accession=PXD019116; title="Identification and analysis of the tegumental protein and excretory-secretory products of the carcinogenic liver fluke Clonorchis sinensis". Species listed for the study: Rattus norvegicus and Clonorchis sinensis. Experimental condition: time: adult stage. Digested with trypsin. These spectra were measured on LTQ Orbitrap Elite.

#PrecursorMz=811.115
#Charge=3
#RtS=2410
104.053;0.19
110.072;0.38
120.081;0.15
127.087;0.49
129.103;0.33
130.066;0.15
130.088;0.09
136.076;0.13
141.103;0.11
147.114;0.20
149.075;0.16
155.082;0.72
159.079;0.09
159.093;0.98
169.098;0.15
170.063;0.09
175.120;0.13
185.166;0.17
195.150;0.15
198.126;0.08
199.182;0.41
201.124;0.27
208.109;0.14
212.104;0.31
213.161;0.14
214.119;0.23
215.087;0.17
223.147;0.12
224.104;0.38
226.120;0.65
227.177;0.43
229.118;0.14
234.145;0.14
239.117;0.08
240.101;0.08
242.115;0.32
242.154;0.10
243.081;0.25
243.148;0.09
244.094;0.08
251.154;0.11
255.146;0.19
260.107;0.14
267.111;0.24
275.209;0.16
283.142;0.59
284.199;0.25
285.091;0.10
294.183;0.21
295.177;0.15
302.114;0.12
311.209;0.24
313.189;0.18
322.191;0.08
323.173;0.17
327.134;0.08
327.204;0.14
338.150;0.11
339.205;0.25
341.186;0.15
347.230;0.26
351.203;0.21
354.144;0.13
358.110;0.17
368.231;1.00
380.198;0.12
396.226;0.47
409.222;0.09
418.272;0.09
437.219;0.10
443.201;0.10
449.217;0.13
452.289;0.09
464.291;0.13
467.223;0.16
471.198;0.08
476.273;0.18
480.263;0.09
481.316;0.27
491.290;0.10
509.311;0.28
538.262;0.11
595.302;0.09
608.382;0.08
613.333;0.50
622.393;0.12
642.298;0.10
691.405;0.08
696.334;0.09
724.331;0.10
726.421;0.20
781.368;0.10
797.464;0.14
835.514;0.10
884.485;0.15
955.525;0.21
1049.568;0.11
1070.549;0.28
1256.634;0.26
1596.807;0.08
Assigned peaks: a5 at 368.231, Imm-W at 159.093, b2 at 155.082, b3 at 226.120, b4 at 283.142, y5 at 613.333, a2 at 127.087, b5 at 396.226, Imm-H at 110.072, PGS-H2O internal at 224.104, y1-H2O at 129.103, PGS internal at 242.115, y10 at 1070.549, b6 at 509.311, a6 at 481.316, y3 at 347.230, y11 at 1256.634, GII internal at 284.199, PAGI internal at 339.205, y9 at 955.525, y6 at 726.421, y1 at 147.114, a4 at 255.146, y4 at 476.273, PGSV internal at 341.186, y8 at 884.485, b3-H2O at 208.109, IVN internal at 327.204, HES internal at 354.144, b7 at 622.393, LHE internal at 380.198, b9 at 835.514, PAGII internal at 452.289, y1-NH3 at 130.088, SALH internal at 409.222, y15 at 1596.807, ALH internal at 322.191, a3 at 198.126
Best candidate: GPAGIIIVNPGSVWDASALHESLK
Assignment confidence: near certain, 99%
Calculated mass: 2430.2907 Da
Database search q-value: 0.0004
Taxon: Clonorchis sinensis